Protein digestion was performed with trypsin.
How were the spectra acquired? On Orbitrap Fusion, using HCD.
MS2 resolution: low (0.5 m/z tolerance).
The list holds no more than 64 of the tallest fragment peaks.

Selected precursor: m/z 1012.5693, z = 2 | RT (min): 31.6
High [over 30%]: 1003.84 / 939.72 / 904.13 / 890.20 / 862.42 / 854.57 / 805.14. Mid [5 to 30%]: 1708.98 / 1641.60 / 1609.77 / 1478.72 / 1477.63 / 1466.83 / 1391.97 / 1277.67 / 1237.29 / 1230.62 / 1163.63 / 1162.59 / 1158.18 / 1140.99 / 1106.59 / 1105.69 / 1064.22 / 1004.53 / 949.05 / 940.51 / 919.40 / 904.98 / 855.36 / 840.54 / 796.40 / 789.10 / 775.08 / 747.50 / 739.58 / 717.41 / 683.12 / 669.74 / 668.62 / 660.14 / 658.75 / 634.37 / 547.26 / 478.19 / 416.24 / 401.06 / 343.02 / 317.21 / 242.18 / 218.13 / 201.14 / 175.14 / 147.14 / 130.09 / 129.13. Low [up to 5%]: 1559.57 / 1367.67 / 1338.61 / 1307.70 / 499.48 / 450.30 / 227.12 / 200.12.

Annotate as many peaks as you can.
y1 +K 147.14
y2 +A 218.13
y3 +V 317.21
y4 +V 416.24
y5 +M 547.26
y7 +GL 717.41
y9 +TT 919.40
y11 +KD 1162.59
y12 +D 1277.67
b3 +AGI 242.18
b5 +VH 478.19
b6 +R 634.37
b7 +L 747.50
b8 +D 862.42
b10 +KD 1105.69
b12 +TT 1307.70
b14 +GL 1477.63
b14^2 739.58
b15^2 +M 805.14
b16^2 +V 854.57
b17^2 +V 904.13
y2-H2O 200.12
y2-NH3 201.14
a5 450.30
b2 or y1-H2O 129.13
b18^2 or y17-H2O^2 939.72
p-H2O^2 1003.84
p-NH3^2 1004.53
y11 M+1 1163.63
b14 M+1 1478.72

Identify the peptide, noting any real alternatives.
AGIVHRLDKDTTGLMVVAK
Reliability: firm, 99%

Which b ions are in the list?
b3, b5, b6, b7, b8, b10, b12, b14, b15, b16 and b17.

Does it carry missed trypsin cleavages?
2, namely after R6 and K9.

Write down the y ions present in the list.
y1, y2, y3, y4, y5, y7, y9, y11 and y12.

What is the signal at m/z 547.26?
The peak at m/z 547.26 comes from y5, that is, the last 5 residues (MVVAK), charge 1+.